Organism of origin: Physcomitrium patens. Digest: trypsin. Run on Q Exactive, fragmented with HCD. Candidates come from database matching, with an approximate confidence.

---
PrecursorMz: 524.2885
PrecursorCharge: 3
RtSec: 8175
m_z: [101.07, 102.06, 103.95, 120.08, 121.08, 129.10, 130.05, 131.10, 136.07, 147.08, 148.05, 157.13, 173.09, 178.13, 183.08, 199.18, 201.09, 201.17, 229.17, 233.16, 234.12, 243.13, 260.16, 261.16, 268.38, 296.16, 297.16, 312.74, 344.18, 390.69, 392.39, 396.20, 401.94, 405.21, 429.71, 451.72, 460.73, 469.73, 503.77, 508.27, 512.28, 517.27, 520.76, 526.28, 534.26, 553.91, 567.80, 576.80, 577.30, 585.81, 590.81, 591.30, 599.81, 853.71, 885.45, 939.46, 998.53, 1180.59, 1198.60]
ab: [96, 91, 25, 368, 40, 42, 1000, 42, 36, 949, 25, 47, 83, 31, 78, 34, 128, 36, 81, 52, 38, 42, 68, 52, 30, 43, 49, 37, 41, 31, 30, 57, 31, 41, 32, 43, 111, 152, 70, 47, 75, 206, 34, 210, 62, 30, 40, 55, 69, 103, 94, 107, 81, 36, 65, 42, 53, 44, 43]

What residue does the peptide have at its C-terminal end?
Glutamine, i.e. Q.

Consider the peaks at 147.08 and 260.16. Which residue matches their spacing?
The residue matching the gap of 113.08 is leucine or isoleucine (L/I), residue mass 113.08.

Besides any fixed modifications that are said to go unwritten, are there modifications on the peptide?
No reportable modification.

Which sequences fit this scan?
EAIKEHTELFLLQ (confident)

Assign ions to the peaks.
- y1, 147.08
- y2, 260.16
- b2, 201.09
- b7^2+, 405.21
- b8^2+, 469.73
- b9^2+, 526.28
- b10, 1198.60
- b10^2+, 599.81
- y1-NH3, 130.05
- y2-NH3, 243.13
- b2-H2O, 183.08
- b3-H2O, 296.16
- b7-H2O^2+, 396.20
- b8-H2O^2+, 460.73
- b9-H2O^2+, 517.27
- b10-H2O, 1180.59
- b10-H2O^2+, 590.81
- a1, 102.06
- a2, 173.09
- int LF-CO, 233.16
- int LF, 261.16
- int TEL, 344.18
- immonium Q, 101.07
- immonium F, 120.08
- b10-H2O^2+ isotope, 591.30